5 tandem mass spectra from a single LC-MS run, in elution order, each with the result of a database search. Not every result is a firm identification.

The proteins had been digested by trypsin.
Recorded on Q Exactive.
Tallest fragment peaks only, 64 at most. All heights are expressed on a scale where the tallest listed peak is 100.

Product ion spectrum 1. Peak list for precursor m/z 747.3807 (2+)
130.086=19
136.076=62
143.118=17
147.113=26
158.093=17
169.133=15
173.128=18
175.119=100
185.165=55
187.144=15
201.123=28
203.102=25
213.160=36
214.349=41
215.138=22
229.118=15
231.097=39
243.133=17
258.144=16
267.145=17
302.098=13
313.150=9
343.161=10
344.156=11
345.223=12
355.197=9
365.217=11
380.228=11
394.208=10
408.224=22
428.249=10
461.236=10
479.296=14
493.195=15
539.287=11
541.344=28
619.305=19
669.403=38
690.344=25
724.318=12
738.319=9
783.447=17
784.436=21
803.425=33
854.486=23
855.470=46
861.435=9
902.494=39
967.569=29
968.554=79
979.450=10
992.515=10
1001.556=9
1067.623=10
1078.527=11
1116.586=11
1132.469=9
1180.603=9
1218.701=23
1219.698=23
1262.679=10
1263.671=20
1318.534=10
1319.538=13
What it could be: none found

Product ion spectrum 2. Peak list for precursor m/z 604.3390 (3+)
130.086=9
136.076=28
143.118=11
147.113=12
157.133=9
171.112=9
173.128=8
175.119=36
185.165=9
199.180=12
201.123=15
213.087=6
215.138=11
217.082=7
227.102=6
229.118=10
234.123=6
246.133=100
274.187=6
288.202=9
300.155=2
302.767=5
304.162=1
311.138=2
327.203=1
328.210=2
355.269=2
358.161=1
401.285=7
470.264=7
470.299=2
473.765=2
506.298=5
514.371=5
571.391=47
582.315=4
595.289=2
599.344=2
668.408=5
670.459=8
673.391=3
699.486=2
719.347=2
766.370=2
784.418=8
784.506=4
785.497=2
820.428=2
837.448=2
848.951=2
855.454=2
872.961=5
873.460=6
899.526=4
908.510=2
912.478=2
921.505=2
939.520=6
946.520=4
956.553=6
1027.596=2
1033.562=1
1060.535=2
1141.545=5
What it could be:
1. KLLDQ[Deamidated]GQAGDNVGILLR (90%)
2. KLLDQGQ[Deamidated]AGDNVGILLR (5%)
Same sequence; the site is what is uncertain.
Calculated mass: 1809.9949 Da
Cleavages seen: 13 of 16
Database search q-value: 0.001
Fragment annotation for the leading candidate:
130.086=9 none
136.076=28 none
143.118=11 none
147.113=12 none
157.133=9 none
171.112=9 none
173.128=8 none
175.119=36 y1
185.165=9 none
199.180=12 none
201.123=15 none
213.087=6 none
215.138=11 none
217.082=7 none
227.102=6 none
229.118=10 none
234.123=6 none
246.133=100 none
274.187=6 none
288.202=9 y2
300.155=2 none
302.767=5 none
304.162=1 none
311.138=2 none
327.203=1 none
328.210=2 none
355.269=2 b3
358.161=1 int. LDQ[Deamidated]
401.285=7 y3
470.264=7 y9-NH3++
470.299=2 b4
473.765=2 none
506.298=5 none
514.371=5 y4
571.391=47 y5
582.315=4 b5-NH3
595.289=2 none
599.344=2 b5
668.408=5 none
670.459=8 y6
673.391=3 none
699.486=2 none
719.347=2 none
766.370=2 none
784.418=8 b7
784.506=4 y7
785.497=2 none
820.428=2 none
837.448=2 b8-H2O
848.951=2 none
855.454=2 b8
872.961=5 none
873.460=6 none
899.526=4 y8
908.510=2 none
912.478=2 b9
921.505=2 none
939.520=6 y9-NH3
946.520=4 none
956.553=6 y9
1027.596=2 y10
1033.562=1 none
1060.535=2 none
1141.545=5 b11

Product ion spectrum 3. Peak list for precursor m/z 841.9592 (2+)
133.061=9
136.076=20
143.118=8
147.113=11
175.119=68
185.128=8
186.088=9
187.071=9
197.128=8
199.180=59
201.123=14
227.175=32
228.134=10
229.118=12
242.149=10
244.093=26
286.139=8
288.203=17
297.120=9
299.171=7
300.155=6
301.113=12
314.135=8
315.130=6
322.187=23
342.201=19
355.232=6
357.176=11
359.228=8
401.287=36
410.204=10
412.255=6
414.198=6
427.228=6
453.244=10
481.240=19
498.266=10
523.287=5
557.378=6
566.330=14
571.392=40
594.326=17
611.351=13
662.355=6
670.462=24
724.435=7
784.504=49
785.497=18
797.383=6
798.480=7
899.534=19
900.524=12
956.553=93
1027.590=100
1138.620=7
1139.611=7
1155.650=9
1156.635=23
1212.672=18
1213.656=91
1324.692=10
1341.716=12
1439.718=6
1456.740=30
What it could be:
1. LLDQGQ[Deamidated]AGDNVGILLR (90%)
2. LLDQ[Deamidated]GQAGDNVGILLR (5%)
Same sequence; the site is what is uncertain.
Calculated mass: 1681.8999 Da
Cleavages seen: 13 of 15
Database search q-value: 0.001
Fragment annotation for the leading candidate:
133.061=9 none
136.076=20 none
143.118=8 none
147.113=11 none
175.119=68 y1
185.128=8 none
186.088=9 int. QG
187.071=9 int. GQ[Deamidated]
197.128=8 none
199.180=59 a2
201.123=14 int. LD-CO
227.175=32 b2
228.134=10 none
229.118=12 int. LD
242.149=10 none
244.093=26 int. DQ
286.139=8 none
288.203=17 y2
297.120=9 none
299.171=7 none
300.155=6 none
301.113=12 int. DQG
314.135=8 none
315.130=6 int. QGQ[Deamidated]
322.187=23 none
342.201=19 b3
355.232=6 none
357.176=11 int. LDQ
359.228=8 none
401.287=36 y3
410.204=10 none
412.255=6 none
414.198=6 int. LDQG
427.228=6 none
453.244=10 none
481.240=19 none
498.266=10 none
523.287=5 none
557.378=6 none
566.330=14 none
571.392=40 y5
594.326=17 none
611.351=13 none
662.355=6 y13-H2O++
670.462=24 y6
724.435=7 none
784.504=49 y7
785.497=18 none
797.383=6 none
798.480=7 none
899.534=19 y8
900.524=12 none
956.553=93 y9
1027.590=100 y10
1138.620=7 y11-H2O
1139.611=7 y11-NH3
1155.650=9 none
1156.635=23 y11
1212.672=18 none
1213.656=91 y12
1324.692=10 y13-NH3
1341.716=12 y13
1439.718=6 y14-NH3
1456.740=30 y14

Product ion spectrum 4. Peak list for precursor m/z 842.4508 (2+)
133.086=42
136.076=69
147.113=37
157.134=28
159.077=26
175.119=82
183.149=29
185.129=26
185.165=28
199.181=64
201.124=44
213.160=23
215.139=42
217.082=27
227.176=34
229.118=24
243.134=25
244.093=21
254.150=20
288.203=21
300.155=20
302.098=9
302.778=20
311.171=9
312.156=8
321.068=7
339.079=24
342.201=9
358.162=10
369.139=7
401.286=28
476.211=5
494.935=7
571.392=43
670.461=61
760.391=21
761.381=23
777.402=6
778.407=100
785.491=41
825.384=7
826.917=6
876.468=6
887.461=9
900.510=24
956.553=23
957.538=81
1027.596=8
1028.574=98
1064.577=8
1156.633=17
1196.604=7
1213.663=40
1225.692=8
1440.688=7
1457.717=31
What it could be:
1. LLDQ[Deamidated]GQAGDN[Deamidated]VGILLR (98%)
Calculated mass: 1682.8839 Da
Cleavages seen: 13 of 15
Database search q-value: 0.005
Fragment annotation:
133.086=42 none
136.076=69 none
147.113=37 none
157.134=28 none
159.077=26 none
175.119=82 y1
183.149=29 none
185.129=26 none
185.165=28 none
199.181=64 a2
201.124=44 int. LD-CO
213.160=23 none
215.139=42 none
217.082=27 none
227.176=34 b2
229.118=24 int. LD
243.134=25 none
244.093=21 int. AGD
254.150=20 none
288.203=21 y2
300.155=20 none
302.098=9 int. DQ[Deamidated]G
302.778=20 none
311.171=9 none
312.156=8 none
321.068=7 none
339.079=24 none
342.201=9 b3
358.162=10 int. LDQ[Deamidated]
369.139=7 none
401.286=28 y3
476.211=5 none
494.935=7 none
571.392=43 y5
670.461=61 y6
760.391=21 none
761.381=23 none
777.402=6 y15-NH3++
778.407=100 none
785.491=41 y7
825.384=7 none
826.917=6 none
876.468=6 none
887.461=9 none
900.510=24 y8
956.553=23 none
957.538=81 y9
1027.596=8 none
1028.574=98 y10
1064.577=8 none
1156.633=17 y11
1196.604=7 none
1213.663=40 y12
1225.692=8 none
1440.688=7 y14-NH3
1457.717=31 y14

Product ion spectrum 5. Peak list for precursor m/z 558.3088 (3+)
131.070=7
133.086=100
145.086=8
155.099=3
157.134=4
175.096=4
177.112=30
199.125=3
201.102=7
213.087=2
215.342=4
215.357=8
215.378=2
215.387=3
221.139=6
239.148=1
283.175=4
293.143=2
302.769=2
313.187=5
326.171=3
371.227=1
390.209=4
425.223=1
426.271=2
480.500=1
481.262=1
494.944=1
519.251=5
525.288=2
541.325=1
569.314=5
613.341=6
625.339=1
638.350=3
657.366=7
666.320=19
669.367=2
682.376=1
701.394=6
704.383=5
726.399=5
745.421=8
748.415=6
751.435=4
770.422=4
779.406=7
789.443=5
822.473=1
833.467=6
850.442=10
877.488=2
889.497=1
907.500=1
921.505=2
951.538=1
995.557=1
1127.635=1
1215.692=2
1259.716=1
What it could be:
1. LAQLPDIAALFEQSR via the M+1 peak (99%)
Calculated mass: 1670.8992 Da
Cleavages seen: 9 of 14
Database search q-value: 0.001
Fragment annotation:
131.070=7 none
133.086=100 none
145.086=8 none
155.099=3 none
157.134=4 a2
175.096=4 none
177.112=30 none
199.125=3 none
201.102=7 none
213.087=2 none
215.342=4 none
215.357=8 none
215.378=2 none
215.387=3 none
221.139=6 none
239.148=1 none
283.175=4 none
293.143=2 none
302.769=2 none
313.187=5 b3
326.171=3 none
371.227=1 none
390.209=4 y3
425.223=1 none
426.271=2 b4
480.500=1 none
481.262=1 none
494.944=1 none
519.251=5 y4
525.288=2 none
541.325=1 none
569.314=5 none
613.341=6 none
625.339=1 none
638.350=3 b6
657.366=7 none
666.320=19 y5
669.367=2 none
682.376=1 none
701.394=6 none
704.383=5 none
726.399=5 none
745.421=8 none
748.415=6 none
751.435=4 b7
770.422=4 none
779.406=7 y6
789.443=5 none
822.473=1 b8
833.467=6 none
850.442=10 y7
877.488=2 none
889.497=1 none
907.500=1 none
921.505=2 none
951.538=1 none
995.557=1 none
1127.635=1 none
1215.692=2 none
1259.716=1 none